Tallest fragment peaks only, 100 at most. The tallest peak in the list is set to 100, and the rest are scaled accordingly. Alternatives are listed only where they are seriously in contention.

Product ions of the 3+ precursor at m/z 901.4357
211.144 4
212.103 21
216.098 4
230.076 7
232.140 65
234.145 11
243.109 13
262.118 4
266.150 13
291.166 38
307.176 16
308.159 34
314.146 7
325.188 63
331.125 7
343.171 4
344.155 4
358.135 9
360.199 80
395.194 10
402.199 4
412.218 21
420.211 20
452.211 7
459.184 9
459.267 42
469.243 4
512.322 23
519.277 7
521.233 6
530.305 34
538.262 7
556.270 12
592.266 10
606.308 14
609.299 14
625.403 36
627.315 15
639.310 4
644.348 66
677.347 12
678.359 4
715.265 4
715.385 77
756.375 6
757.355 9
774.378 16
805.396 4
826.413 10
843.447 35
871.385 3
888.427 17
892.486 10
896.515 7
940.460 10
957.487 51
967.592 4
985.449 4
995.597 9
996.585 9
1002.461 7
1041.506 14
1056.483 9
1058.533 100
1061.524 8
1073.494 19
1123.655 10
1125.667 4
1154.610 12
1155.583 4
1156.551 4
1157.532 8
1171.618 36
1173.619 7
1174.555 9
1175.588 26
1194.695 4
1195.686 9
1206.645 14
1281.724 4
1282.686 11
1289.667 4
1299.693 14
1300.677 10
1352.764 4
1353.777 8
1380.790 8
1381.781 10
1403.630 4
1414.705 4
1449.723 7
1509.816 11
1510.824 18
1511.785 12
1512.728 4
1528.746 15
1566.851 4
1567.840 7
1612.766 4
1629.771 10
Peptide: NPISGSAFNNATNN[Deamidated]QLTNQANAVQGR [0.80]; or NPISGSAFNNATN[Deamidated]NQLTNQANAVQGR [0.10]; or NPISGSAFNNATNNQ[Deamidated]LTNQANAVQGR [0.10]
From protein: Adhesin (alpA, A0PAR4) | Species: Helicobacter pylori | Neutral mass: 2701.285 Da
Peak identities (best match):
232.140,y2
360.199,y3
459.267,y4
530.305,y5
644.348,y6
715.385,y7
843.447,y8
957.487,y9
1058.533,y10
1171.618,y11
1299.693,y12
1414.705,y13
1528.746,y14
212.103,b2
325.188,b3
412.218,b4
469.243,b5
556.270,b6
627.315,b7
774.378,b8
888.427,b9
1002.461,b10
1073.494,b11
1174.555,b12
1403.630,b14
343.171,y3-NH3
826.413,y8-NH3
940.460,y9-NH3
1041.506,y10-NH3
1612.766,y15-NH3
307.176,b3-H2O
308.159,b3-NH3
395.194,b4-NH3
452.211,b5-NH3
538.262,b6-H2O
609.299,b7-H2O
756.375,b8-H2O
757.355,b8-NH3
871.385,b9-NH3
985.449,b10-NH3
1056.483,b11-NH3
1156.551,b12-H2O
1157.532,b12-NH3
211.144,int. PI
216.098,int. TN
230.076,int. NN[Deamidated]
243.109,int. NQ
262.118,int. FN
314.146,int. NQA
331.125,int. TNN[Deamidated]
344.155,int. TNQ
358.135,int. NN[Deamidated]Q
459.184,int. TNN[Deamidated]Q
1300.677,y12 13C

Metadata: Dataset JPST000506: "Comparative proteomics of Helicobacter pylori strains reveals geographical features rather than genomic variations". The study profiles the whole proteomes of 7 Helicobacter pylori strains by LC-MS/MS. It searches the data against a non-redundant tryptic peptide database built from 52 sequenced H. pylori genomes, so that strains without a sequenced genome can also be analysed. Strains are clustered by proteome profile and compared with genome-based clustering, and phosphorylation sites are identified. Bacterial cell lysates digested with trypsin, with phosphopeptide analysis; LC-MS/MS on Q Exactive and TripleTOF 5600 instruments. Sample conditions: organism: Helicobacter pylori. The digestion used trypsin.